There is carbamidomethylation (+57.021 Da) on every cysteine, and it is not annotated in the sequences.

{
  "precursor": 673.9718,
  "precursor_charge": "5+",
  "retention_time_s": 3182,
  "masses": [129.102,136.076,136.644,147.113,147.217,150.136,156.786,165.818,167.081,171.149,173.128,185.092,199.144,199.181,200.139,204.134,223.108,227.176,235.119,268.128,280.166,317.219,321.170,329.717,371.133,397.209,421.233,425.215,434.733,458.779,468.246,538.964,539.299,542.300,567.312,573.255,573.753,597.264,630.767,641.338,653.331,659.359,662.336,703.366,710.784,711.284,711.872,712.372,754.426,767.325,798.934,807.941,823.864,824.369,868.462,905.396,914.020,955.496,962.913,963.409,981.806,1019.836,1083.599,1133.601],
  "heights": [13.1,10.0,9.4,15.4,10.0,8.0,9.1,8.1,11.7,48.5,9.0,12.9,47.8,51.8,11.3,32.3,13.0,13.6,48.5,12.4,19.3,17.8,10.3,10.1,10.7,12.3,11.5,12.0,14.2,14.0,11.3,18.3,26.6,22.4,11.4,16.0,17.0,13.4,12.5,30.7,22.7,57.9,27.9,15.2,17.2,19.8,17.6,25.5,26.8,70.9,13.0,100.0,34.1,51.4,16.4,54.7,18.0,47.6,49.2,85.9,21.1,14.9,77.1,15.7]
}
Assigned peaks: y1 = 147.113, y10 = 1083.599, y10++ = 542.300, y12++ = 659.359, y15++ = 807.941, y15+++ = 538.964, y17++ = 914.020, b5 = 641.338, b5++ = 321.170, b6 = 754.426, b7 = 868.462, b7++ = 434.733, b8 = 955.496, y1-H2O = 129.102, y15-H2O++ = 798.934, b12-H2O++ = 662.336, b13-H2O++ = 711.872, b13-NH3++ = 712.372, b21-NH3++ = 1133.601, a2 = 200.139, y15+++ 13C = 539.299
Peptide: NIRQEINSPTSTVVVIPSIPHPSLNHGFLAK
Probability: 90%
Elemental formula: C151H245N43O44 | Calculated mass: 3364.8256 Da | Mass error: -0.9 ppm | Explained intensity: 38% | Bonds covered: 9 of 30 | Taxon: Homo sapiens | Neutral mass: 3364.823 Da | Stretches of unproven order: N1-E5, P9-V14, V15-I16, P17-I19, P20-H21, P22-A30

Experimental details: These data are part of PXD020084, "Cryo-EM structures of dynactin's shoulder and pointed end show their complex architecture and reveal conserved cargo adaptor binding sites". Sampled organism(s): Homo sapiens. Purified dynactin crosslinked with BS3, acetone precipitated, reduced, alkylated, Lys-C/trypsin digested; crosslinks enriched by SCX or peptide SEC fractionation; nanoLC on 50 cm EASY-Spray column, Orbitrap Fusion Lumos data-dependent acquisition. Conditions of this sample: run type: fraction series; material: purified dynactin complex from brain; treatment: BS3 crosslinking; dose: 1.5 mM BS3; time: 2 hours crosslinking at 4 °C; extract: strong cation exchange crosslink enrichment; fraction: SCX fractions 20-21. The digesting enzyme was trypsin. The instrument in this experiment was Orbitrap Fusion Lumos.